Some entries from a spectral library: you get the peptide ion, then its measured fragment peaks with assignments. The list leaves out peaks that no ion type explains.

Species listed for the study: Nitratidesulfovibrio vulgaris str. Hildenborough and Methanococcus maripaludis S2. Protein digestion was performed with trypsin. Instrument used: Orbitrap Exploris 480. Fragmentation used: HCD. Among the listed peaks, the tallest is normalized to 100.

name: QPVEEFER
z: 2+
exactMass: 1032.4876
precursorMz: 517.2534
mass_to_charge: [102.055, 120.081, 175.119, 208.108, 209.092, 304.162, 451.230, 508.247, 580.273, 691.304, 709.316, 808.384, 841.377, 905.444]
int: [6, 5, 15, 12, 12, 4, 14, 100, 21, 11, 32, 30, 4, 4]
ion: ["imm. E", "imm. F", "y1", "b2-H2O", "b2-NH3", "y2", "y3", "prec-H2O 2+", "y4", "y5-H2O", "y5", "y6", "b7-H2O", "y7"]
Posterior probability: 0.99

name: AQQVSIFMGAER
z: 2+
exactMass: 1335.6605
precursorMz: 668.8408
mass_to_charge: [101.071, 120.081, 175.120, 183.077, 200.104, 311.135, 328.161, 427.227, 432.220, 560.285, 563.263, 710.332, 823.413, 910.446, 1009.518, 1120.555, 1137.575]
int: [7, 100, 7, 11, 17, 4, 16, 4, 7, 8, 8, 27, 8, 55, 25, 6, 27]
ion: ["imm. Q", "imm. F", "y1", "b2-NH3", "b2", "b3-NH3", "b3", "b4", "y4", "y10-H2O 2+", "y5", "y6", "y7", "y8", "y9", "y10-NH3", "y10"]
Posterior probability: 0.99

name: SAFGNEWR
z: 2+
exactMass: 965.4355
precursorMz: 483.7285
mass_to_charge: [120.081, 131.082, 158.093, 159.077, 159.092, 175.119, 177.103, 191.118, 205.098, 219.114, 244.094, 288.136, 301.115, 306.147, 319.141, 344.172, 361.200, 396.179, 404.692, 448.182, 472.235, 490.242, 587.263, 604.285, 643.303, 644.282, 661.308, 808.377, 879.415]
int: [86, 48, 2, 23, 1, 10, 4, 5, 6, 2, 2, 2, 1, 2, 2, 3, 20, 7, 10, 2, 1, 8, 3, 22, 1, 8, 100, 74, 5]
ion: ["imm. F", "a2", "y1-NH3", "b2", "imm. W", "y1", "int(FG-CO)", "int(AF-CO)", "int(FG)", "int(AF)", "int(NE)", "b3-H2O", "int(GNE)", "b3", "int(FGN)", "y2-NH3", "y2", "y6-NH3 2+", "y6 2+", "int(FGNE)", "y3-H2O", "y3", "y4-NH3", "y4", "y5-H2O", "y5-NH3", "y5", "y6", "y7"]
Posterior probability: 0.99